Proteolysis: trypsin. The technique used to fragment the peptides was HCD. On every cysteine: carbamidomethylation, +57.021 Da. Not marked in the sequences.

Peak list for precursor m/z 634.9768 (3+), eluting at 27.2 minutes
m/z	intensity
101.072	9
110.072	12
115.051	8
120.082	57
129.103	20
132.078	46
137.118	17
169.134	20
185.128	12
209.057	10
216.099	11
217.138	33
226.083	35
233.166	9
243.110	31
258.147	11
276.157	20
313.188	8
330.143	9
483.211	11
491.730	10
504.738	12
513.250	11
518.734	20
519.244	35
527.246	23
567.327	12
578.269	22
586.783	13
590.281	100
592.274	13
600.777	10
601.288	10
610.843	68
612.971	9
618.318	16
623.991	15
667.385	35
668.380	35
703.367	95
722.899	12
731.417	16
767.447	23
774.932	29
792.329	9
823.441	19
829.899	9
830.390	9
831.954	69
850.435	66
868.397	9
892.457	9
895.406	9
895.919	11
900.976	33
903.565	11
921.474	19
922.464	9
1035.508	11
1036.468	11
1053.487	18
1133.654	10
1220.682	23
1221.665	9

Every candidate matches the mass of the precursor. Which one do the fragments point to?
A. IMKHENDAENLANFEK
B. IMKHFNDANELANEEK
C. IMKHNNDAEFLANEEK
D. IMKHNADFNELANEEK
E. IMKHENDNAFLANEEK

E, sequence IMKHENDNAFLANEEK.

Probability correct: 99%
Peak assignments: {"276.157": "y(2)", "519.244": "y(4)", "590.281": "y(5)", "703.367": "y(6)", "850.435": "y(7)", "921.474": "y(8)", "1035.508": "y(9)", "829.899": "y(14) 2+", "895.406": "y(15) 2+", "868.397": "b(7)", "491.730": "b(8) 2+", "1053.487": "b(9)", "527.246": "b(9) 2+", "600.777": "b(10) 2+", "129.103": "y(1)-H2O", "258.147": "y(2)-H2O", "483.211": "b(8)-NH3 2+", "1036.468": "b(9)-NH3", "518.734": "b(9)-NH3 2+", "592.274": "b(10)-NH3 2+", "217.138": "a(2)", "185.128": "int. LA", "110.072": "Imm-H", "120.082": "Imm-F"}